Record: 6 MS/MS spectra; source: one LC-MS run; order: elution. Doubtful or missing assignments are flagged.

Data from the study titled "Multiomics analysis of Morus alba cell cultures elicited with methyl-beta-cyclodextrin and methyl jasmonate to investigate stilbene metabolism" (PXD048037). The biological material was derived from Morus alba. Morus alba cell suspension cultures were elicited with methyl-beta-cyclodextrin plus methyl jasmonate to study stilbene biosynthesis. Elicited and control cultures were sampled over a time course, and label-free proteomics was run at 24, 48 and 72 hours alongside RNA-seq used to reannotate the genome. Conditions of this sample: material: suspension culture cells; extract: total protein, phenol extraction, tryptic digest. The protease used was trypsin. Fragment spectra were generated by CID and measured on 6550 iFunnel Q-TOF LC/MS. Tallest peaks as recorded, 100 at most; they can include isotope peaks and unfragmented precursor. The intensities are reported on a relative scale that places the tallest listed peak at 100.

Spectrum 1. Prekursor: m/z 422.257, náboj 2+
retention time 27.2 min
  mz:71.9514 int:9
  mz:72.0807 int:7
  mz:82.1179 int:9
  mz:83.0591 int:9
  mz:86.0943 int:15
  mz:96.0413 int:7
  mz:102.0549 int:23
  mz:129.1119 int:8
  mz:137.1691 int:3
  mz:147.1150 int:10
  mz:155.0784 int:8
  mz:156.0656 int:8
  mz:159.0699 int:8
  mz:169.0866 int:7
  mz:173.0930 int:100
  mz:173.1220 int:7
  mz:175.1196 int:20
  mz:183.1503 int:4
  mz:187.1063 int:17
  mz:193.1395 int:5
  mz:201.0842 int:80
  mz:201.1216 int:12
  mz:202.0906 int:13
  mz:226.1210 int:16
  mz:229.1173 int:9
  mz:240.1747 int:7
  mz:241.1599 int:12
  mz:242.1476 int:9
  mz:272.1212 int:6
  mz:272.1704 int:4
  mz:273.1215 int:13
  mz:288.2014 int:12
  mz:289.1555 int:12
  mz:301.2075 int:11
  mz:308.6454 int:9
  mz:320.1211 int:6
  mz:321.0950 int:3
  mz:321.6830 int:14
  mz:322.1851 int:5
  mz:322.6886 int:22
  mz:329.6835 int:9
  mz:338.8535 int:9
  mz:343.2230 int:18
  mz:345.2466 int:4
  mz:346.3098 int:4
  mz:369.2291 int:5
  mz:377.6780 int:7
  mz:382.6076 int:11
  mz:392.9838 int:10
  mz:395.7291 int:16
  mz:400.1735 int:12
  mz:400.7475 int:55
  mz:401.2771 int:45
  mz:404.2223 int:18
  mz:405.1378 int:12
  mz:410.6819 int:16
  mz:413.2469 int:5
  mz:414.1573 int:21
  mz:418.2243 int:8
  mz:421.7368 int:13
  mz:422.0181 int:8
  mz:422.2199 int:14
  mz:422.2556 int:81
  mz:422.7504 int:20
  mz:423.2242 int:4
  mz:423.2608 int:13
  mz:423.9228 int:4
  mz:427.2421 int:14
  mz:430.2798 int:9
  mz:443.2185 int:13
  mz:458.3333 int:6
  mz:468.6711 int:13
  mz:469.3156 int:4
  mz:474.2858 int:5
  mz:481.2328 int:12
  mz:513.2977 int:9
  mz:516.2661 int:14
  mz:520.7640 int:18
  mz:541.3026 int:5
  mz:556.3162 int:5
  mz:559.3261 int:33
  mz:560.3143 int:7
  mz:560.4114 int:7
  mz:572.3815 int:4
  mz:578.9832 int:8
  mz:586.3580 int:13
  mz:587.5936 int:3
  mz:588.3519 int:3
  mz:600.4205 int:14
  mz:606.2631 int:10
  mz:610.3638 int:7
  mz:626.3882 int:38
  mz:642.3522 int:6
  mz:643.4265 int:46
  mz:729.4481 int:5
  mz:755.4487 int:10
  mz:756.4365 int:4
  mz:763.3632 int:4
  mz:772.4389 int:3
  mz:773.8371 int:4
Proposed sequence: AEAK[Carbamyl]ILR, good, 90%
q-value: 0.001 | Observed mass: 842.499 Da | Stretches of unproven order: A1-E2
Marked peaks: 175.12 is y1 +R | 288.20 is y2 +L | 401.28 is y3 +I | 572.38 is y4 +K[Carbamyl] | 643.43 is y5 +A | 201.08 is b2 +AE | 272.12 is b3 +A | 443.22 is b4 +K[Carbamyl] | 556.32 is b5 +I | 626.39 is y5-NH3 | 755.45 is y6-NH3 | 173.09 is a2 | 413.25 is prec-H2O²⁺ | 422.26 is prec²⁺ | 86.09 is immonium L/I | 102.05 is immonium E | 129.11 is immonium R

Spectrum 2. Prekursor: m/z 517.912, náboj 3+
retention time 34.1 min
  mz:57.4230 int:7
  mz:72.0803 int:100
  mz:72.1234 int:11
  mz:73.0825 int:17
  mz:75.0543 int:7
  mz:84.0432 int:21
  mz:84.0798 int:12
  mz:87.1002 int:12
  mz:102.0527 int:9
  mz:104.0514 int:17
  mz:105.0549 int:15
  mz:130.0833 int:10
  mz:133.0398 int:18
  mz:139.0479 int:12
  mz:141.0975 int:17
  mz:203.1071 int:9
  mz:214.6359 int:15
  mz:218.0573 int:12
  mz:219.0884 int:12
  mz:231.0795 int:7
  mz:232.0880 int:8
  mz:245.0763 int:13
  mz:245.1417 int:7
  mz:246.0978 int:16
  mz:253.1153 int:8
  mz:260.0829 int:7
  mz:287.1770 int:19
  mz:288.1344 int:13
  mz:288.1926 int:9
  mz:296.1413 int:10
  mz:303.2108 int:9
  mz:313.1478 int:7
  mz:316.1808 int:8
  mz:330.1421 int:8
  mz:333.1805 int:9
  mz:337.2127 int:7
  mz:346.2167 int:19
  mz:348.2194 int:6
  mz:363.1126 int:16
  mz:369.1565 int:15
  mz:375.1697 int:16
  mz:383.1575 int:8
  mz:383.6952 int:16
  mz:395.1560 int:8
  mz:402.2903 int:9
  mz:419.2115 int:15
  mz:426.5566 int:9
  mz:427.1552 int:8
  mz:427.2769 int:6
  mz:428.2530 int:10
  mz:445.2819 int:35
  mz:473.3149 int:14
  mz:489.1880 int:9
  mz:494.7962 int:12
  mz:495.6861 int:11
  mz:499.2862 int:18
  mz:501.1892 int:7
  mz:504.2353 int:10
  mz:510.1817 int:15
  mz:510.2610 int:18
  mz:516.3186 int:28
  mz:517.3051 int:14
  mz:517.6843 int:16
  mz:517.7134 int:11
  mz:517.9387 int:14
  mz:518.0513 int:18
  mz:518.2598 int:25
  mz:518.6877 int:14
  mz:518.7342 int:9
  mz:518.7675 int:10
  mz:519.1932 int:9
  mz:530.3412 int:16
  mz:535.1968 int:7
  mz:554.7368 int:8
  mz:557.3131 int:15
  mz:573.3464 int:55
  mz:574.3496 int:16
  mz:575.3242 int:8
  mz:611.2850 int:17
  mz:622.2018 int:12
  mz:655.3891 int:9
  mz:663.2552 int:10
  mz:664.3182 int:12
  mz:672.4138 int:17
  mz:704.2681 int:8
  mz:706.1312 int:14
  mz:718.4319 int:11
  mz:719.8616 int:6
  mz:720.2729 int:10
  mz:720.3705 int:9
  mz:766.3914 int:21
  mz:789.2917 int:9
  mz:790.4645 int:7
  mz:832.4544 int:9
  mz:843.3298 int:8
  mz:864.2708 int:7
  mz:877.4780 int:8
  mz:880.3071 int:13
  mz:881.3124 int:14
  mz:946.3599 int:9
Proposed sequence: VGMSC[Carbamidomethyl]QGC[Carbamidomethyl]VGAVK[Carbamyl]R, good, 90%
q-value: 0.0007 | Observed mass: 1550.714 Da | Stretches of unproven order: V1-M3, G10-A11, K13-R14
Marked peaks: 346.22 is y2 +K[Carbamyl]R | 445.28 is y3 +V | 573.35 is y5 +GA | 287.18 is y5²⁺ | 672.41 is y6 +V | 832.45 is y7 +C[Carbamidomethyl] | 288.13 is b3 +VGM | 375.17 is b4 +S | 535.20 is b5 +C[Carbamidomethyl] | 663.26 is b6 +Q | 720.27 is b7 +G | 880.31 is b8 +C[Carbamidomethyl] | 427.28 is y3-H2O | 428.25 is y3-NH3 | 214.64 is y3-NH3²⁺ | 655.39 is y6-NH3 | 72.08 is immonium V | 84.04 is immonium Q-NH3 | 104.05 is immonium M | 73.08 is immonium V+i | 574.35 is y5+i | 881.31 is b8+i

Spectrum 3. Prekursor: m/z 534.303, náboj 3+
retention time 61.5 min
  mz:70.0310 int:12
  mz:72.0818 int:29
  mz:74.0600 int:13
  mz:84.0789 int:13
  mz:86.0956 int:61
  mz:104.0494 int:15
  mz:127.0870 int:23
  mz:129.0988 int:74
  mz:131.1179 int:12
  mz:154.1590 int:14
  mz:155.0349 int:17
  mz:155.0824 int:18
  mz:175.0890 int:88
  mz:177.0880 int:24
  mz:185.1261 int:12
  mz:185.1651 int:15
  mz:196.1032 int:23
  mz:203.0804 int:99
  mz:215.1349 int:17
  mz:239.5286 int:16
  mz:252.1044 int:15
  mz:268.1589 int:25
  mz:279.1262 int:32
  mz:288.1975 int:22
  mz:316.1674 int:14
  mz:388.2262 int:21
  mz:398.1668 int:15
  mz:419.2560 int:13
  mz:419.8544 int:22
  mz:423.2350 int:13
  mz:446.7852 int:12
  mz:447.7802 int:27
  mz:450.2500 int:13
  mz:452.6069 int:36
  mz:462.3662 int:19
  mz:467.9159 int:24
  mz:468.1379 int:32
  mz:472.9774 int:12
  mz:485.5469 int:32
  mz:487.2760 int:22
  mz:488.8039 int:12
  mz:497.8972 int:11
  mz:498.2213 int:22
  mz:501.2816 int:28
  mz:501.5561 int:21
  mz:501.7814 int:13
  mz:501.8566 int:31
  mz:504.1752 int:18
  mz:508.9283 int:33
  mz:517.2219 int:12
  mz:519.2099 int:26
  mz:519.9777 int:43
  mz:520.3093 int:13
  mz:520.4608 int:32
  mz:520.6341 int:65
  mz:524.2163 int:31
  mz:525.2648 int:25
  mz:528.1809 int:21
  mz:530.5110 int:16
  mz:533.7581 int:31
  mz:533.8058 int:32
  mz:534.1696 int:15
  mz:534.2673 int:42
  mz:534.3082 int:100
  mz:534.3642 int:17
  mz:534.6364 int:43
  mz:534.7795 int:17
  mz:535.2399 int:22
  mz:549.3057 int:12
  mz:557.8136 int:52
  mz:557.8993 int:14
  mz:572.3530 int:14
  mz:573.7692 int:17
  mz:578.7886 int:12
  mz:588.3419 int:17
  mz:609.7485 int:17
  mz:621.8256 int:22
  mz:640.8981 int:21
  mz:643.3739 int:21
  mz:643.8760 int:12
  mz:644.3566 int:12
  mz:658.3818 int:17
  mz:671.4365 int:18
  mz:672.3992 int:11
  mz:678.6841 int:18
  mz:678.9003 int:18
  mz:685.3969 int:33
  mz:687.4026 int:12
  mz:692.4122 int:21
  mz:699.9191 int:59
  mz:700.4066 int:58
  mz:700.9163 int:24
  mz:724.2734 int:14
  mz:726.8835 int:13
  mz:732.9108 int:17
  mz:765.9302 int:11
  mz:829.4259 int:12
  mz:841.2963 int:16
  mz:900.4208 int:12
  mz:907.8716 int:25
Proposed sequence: AMLK[Carbamyl]LGMKPVTGVGR, good, 85%
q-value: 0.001 | Observed mass: 1599.887 Da | Stretches of unproven order: A1-M2, G6-K8, V10-T11, G12-R15
Marked peaks: 388.23 is y4 | 588.34 is y6 +VT | 685.40 is y7 +P | 501.28 is y10²⁺ +GMK | 557.81 is y11²⁺ +L | 643.37 is y12²⁺ +K[Carbamyl] | 699.92 is y13²⁺ +L | 203.08 is b2 +AM | 316.17 is b3 +L | 487.28 is b4 +K[Carbamyl] | 549.31 is y11-NH3²⁺ | 450.25 is b8-NH3²⁺ | 175.09 is a2 | 72.08 is immonium V | 74.06 is immonium T | 86.10 is immonium L/I | 501.78 is y10²⁺+i | 643.88 is y12²⁺+i

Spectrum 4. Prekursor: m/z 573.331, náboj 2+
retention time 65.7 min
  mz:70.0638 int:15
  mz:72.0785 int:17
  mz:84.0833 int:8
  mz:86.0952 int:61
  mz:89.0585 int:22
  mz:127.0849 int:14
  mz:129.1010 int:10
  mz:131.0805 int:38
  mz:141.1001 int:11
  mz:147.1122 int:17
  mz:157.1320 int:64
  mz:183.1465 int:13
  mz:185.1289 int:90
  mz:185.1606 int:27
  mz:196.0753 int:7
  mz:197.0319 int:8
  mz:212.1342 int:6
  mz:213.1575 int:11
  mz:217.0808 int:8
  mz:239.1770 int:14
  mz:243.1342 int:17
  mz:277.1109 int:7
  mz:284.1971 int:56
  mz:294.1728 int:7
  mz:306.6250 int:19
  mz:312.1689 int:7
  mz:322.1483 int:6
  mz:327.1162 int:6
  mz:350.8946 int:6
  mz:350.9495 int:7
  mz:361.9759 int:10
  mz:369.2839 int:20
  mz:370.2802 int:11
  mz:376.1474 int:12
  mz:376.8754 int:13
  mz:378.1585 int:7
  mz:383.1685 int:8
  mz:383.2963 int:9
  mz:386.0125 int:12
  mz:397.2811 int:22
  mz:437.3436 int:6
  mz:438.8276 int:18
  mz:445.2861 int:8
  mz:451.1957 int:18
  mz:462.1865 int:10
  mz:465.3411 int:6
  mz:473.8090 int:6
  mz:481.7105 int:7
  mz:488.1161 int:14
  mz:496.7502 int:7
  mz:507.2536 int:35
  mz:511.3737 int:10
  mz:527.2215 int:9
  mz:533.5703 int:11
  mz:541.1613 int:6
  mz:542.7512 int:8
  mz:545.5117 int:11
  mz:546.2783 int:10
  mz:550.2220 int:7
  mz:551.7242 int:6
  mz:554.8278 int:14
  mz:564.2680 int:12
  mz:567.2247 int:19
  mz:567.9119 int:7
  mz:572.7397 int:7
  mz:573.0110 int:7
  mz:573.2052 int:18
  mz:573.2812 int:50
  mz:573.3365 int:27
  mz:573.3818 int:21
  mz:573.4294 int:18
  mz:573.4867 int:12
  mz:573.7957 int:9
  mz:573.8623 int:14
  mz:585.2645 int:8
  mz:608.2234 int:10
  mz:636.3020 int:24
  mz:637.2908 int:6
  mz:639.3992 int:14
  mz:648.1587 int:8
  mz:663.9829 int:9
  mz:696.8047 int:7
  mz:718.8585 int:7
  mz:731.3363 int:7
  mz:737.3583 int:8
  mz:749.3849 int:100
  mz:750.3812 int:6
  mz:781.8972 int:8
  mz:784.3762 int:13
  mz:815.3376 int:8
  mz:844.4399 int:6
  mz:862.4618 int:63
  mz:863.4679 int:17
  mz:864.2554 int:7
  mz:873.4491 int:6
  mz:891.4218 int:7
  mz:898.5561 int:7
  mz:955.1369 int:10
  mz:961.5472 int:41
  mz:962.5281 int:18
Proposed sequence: ALVLLETC[Carbamidomethyl]VK, firm, 99%
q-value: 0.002 | Observed mass: 1144.647 Da | Peptide ends: one end was not made by the enzyme | Stretches of unproven order: A1-L2, T7-V9
Marked peaks: 147.11 is y1 +K | 507.25 is y4 +TC[Carbamidomethyl]V | 636.30 is y5 +E | 749.38 is y6 +L | 862.46 is y7 +L | 961.55 is y8 +V | 185.13 is b2 +AL | 284.20 is b3 +V | 397.28 is b4 +L | 639.40 is b6 +LE | 129.10 is y1-H2O | 157.13 is a2 | 369.28 is a4 | 573.34 is prec²⁺ | 213.16 is int LV | 243.13 is int LE | 72.08 is immonium V | 86.10 is immonium L/I | 863.47 is y7+i

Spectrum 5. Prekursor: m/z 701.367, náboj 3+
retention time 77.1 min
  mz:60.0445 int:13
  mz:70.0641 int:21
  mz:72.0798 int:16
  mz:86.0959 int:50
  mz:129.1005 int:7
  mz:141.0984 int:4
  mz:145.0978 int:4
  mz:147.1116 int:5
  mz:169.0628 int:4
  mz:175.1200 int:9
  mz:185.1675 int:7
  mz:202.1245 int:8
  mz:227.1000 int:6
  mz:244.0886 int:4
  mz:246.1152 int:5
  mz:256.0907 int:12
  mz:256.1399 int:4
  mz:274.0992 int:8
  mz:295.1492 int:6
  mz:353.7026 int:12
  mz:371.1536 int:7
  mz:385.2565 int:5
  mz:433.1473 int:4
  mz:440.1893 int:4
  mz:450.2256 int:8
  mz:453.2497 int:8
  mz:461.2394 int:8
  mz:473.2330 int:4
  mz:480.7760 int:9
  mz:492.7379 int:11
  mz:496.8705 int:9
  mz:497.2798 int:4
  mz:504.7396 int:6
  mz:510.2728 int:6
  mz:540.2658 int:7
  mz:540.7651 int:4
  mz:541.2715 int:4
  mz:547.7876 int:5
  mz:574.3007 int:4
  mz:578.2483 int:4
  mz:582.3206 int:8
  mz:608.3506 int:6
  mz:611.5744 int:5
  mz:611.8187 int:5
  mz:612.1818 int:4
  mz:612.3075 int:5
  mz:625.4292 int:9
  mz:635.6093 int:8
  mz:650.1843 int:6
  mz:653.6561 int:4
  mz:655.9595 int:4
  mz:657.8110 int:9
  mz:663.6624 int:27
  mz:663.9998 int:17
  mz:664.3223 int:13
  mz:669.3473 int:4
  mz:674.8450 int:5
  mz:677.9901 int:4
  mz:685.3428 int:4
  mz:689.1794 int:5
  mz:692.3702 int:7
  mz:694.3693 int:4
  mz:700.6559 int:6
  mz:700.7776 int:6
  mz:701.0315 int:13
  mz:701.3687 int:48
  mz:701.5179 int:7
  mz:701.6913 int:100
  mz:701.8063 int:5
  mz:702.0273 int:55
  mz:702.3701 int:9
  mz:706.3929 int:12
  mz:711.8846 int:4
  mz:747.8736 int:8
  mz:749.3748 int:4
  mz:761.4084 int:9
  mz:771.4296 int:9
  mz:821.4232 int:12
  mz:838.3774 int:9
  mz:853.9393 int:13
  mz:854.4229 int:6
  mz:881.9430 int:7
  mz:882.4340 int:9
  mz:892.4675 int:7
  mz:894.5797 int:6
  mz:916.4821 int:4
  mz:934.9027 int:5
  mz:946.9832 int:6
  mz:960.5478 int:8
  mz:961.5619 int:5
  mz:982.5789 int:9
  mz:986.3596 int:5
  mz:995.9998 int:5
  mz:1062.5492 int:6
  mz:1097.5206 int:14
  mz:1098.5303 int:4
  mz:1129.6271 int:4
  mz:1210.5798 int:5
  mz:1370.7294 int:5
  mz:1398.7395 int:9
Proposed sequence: unidentified
Observed mass: 2101.079 Da

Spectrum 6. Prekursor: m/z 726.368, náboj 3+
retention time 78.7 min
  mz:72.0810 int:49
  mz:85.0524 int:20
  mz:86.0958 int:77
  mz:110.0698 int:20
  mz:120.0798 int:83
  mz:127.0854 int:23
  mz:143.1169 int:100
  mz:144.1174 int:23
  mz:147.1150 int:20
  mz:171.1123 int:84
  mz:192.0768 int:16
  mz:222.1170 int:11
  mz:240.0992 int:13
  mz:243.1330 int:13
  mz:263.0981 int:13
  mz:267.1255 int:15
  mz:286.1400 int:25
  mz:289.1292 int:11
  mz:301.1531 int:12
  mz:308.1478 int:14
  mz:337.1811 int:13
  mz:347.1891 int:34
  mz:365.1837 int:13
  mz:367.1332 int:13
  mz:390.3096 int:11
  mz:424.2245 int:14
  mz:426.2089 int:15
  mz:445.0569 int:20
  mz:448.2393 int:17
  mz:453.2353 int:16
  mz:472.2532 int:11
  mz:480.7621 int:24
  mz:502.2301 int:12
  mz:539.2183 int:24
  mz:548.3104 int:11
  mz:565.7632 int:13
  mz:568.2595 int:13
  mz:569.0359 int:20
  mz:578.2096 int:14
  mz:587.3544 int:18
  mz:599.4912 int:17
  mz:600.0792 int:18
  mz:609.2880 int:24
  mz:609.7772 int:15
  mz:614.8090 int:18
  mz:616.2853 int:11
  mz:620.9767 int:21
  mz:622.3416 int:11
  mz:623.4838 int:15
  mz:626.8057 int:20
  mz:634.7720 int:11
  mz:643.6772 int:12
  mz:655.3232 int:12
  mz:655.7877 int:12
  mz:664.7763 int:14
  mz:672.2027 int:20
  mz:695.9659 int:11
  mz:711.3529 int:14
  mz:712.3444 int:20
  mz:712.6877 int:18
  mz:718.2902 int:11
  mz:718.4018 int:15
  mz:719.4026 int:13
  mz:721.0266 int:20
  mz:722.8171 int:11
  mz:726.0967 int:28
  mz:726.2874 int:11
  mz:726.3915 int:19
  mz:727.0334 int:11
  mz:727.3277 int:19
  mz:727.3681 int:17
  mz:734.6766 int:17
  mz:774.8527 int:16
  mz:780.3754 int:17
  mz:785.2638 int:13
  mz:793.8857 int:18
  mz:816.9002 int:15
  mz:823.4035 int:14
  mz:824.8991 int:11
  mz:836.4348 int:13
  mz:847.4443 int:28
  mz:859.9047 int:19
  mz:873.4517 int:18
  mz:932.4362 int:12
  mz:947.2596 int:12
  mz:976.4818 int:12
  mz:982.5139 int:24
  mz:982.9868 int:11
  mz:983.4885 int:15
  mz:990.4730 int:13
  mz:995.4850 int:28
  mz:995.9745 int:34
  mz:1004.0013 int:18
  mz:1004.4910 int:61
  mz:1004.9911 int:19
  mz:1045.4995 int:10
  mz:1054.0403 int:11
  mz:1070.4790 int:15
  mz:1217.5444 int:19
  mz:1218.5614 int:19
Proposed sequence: AVDFVAHQSDFLEK[Carbamyl]VTAEK, good, 85%
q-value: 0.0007 | Observed mass: 2176.082 Da | Stretches of unproven order: A1-V2, F4-V5, A6-Q8, S9-D10, K14-V15, A17-E18
Marked peaks: 147.12 is y1 +K | 347.19 is y3 +AE | 448.24 is y4 +T | 718.40 is y6 +K[Carbamyl]V | 847.44 is y7 +E | 424.22 is y7²⁺ | 480.76 is y8²⁺ +L | 655.32 is y11²⁺ +SDF | 823.40 is y14²⁺ +AHQ | 1004.00 is y17²⁺ +DFV | 171.11 is b2 +AV | 286.14 is b3 +D | 1070.48 is b10 | 1217.54 is b11 +F | 609.29 is b11²⁺ | 472.25 is y8-NH3²⁺ | 995.49 is y17-NH3²⁺ | 426.21 is b8-NH3²⁺ | 143.12 is a2 | 72.08 is immonium V | 86.10 is immonium L/I | 110.07 is immonium H | 120.08 is immonium F | 719.40 is y6+i